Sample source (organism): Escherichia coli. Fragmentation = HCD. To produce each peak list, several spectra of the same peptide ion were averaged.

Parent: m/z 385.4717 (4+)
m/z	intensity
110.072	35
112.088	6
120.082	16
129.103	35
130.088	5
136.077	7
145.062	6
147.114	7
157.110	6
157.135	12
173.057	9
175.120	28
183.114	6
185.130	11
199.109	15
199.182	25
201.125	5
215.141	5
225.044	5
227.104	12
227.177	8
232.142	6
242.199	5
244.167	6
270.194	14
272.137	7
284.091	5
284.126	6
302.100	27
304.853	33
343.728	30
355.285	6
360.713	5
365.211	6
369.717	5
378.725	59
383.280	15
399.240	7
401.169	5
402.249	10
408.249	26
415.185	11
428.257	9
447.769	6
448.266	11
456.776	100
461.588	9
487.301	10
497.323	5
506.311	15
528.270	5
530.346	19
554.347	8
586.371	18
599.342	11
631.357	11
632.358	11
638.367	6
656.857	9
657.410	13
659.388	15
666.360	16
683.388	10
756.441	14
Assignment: IIN[+0.9840]GEVPEGLKGRR
Match probability: 99%
PTMs: deamidation on N3 | Elemental formula: C66H115N21O21 | Monoisotopic mass: 1537.8576 Da | Share of listed intensity explained: 44% | Backbone bonds with an ion: 8 of 13 | Residues whose order the peaks leave open: G4-E5, G9-K11, G12-R13
Interpreted peaks: 112.088 is imm. R-NH3 | 130.088 is y3+++ | 157.110 is y1-H2O | 175.120 is y1 | 199.182 is a2 | 227.177 is b2 | 284.091 is int(N[+0.9840]GE-H2O) | 284.126 is int(PEG) | 302.100 is int(N[+0.9840]GE) | 304.853 is y8+++ | 343.728 is y6++ | 401.169 is int(N[+0.9840]GEV) | 408.249 is y7++ | 415.185 is int(IN[+0.9840]GE) | 428.257 is int(EGLK) | 447.769 is y8-H2O++ | 448.266 is y8-NH3++ | 456.776 is y8++ | 506.311 is y9++ | 528.270 is b5 | 599.342 is y11++ | 656.857 is y12++